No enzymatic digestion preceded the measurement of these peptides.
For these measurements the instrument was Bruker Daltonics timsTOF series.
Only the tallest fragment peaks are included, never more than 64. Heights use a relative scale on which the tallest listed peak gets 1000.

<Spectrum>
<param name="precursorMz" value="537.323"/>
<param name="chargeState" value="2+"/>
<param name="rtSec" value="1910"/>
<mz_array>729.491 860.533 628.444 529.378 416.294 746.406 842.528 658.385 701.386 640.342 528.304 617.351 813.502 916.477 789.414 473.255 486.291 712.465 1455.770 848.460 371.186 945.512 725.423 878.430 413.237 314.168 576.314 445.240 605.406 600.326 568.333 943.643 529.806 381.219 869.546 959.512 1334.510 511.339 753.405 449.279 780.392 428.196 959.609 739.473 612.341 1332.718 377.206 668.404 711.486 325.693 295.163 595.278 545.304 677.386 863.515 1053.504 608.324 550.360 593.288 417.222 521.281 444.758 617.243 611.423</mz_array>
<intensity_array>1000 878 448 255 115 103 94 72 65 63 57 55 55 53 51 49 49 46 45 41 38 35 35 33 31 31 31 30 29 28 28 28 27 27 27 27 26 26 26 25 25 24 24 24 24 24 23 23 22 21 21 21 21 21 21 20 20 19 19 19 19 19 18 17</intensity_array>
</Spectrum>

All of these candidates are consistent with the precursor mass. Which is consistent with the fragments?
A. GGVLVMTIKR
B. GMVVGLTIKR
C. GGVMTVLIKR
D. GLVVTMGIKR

The peptide is GGVMTVLIKR (C). Matched ions (b and y): 4 for A, 2 for B, 6 for C and 2 for D.

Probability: 0.99
Peaks accounted for: [(416.294, "y3"), (428.196, "b5-18"), (445.240, "internal MTVL"), (529.378, "y4"), (611.423, "y5-17"), (628.444, "y5"), (640.342, "b7-18"), (711.486, "y6-18"), (712.465, "y6-17"), (729.491, "y6"), (842.528, "y7-18"), (860.533, "y7"), (959.609, "y8")]